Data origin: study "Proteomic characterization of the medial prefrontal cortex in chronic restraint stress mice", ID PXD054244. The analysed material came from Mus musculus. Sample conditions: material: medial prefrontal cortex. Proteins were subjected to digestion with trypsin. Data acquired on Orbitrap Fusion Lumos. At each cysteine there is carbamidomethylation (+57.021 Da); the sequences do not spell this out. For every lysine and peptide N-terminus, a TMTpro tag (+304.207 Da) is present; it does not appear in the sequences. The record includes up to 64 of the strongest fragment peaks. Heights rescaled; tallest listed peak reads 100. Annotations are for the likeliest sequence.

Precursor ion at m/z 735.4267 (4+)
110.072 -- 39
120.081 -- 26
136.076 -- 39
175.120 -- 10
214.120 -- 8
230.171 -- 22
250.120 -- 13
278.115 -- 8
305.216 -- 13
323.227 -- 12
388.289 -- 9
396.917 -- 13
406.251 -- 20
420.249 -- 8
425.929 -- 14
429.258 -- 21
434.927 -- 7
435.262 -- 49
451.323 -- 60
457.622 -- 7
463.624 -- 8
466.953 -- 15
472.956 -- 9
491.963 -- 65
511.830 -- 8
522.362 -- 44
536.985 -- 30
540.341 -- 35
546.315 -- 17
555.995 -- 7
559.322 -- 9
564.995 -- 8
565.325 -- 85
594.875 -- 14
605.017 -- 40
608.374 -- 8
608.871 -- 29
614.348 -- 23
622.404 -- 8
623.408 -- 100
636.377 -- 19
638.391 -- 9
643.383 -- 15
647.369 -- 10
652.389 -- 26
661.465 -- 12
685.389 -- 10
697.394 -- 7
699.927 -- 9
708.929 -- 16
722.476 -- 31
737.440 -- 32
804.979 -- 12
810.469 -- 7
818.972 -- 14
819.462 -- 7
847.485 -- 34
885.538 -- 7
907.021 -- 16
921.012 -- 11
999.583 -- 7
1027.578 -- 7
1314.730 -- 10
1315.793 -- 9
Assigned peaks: 451.323 -> y1, 522.362 -> y2, 623.408 -> y3, 722.476 -> y4, 885.538 -> y5, 999.583 -> y6, 511.830 -> b4^2, 540.341 -> b5^2, 608.871 -> b6^2, 406.251 -> b6^3, 652.389 -> b7^2, 435.262 -> b7^3, 708.929 -> b8^2, 472.956 -> b8^3, 737.440 -> b9^2, 491.963 -> b9^3, 818.972 -> b10^2, 546.315 -> b10^3, 847.485 -> b11^2, 565.325 -> b11^3, 921.012 -> b12^2, 614.348 -> b12^3, 647.369 -> b13^3, 1027.578 -> b14^2, 685.389 -> b14^3, 643.383 -> b7-H2O^2, 699.927 -> b8-H2O^2, 214.120 -> VN internal, 250.120 -> NY-CO internal, 278.115 -> NY internal, 110.072 -> imm H, 120.081 -> imm F, 136.076 -> imm Y, 305.216 -> whole tag
Peptide candidates:
1) DKVAGHSLGYGFVNYVTAK (very high)
Chemical formula: C117[13C]21H215N27[15N]6O36
Calculated monoisotopic mass: 2937.6534 Da
Precursor error: +8.3 ppm
Explained intensity: 71%
Cleavages seen: 15 of 18
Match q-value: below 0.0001
From protein: ELAV-like protein 1 (Elavl1, P70372)
Measured neutral mass: 2937.678 Da
Order taken from the database: D1-A4